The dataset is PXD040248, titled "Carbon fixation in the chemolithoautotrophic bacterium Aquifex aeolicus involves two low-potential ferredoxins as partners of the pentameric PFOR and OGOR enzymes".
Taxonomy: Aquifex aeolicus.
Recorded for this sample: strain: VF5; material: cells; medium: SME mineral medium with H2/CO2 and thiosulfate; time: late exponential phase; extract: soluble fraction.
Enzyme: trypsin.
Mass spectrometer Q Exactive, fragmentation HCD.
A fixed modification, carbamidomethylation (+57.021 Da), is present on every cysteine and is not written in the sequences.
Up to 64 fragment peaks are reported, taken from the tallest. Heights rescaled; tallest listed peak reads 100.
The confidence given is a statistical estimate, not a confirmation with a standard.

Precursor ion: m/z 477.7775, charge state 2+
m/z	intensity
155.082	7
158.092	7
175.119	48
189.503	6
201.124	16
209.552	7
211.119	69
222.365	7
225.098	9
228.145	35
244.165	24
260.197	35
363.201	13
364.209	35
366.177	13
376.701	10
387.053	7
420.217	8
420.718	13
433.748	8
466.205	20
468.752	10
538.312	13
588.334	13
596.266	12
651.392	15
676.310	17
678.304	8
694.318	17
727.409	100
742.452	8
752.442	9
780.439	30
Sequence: ARPGGVLER
Est. probability: 98%
Also possible: none
Calculated monoisotopic mass: 953.5407 Da | Mass error: -0.2 ppm | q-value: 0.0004 | Source protein: Riboflavin biosynthesis protein RibBA (ribBA, O66679) | Location: 140-148 | Measured neutral mass: 953.540 Da | Order taken from the database: A1-R2, P3-V6
Fragment annotation: internal PG = 155.082; y1-NH3 = 158.092; y1 = 175.119; b2-NH3 = 211.119; b2 = 228.145; y7 2+ = 364.209; y8-NH3 2+ = 433.748; b6 = 538.312; b7 = 651.392; y7 = 727.409; a8 = 752.442; b8 = 780.439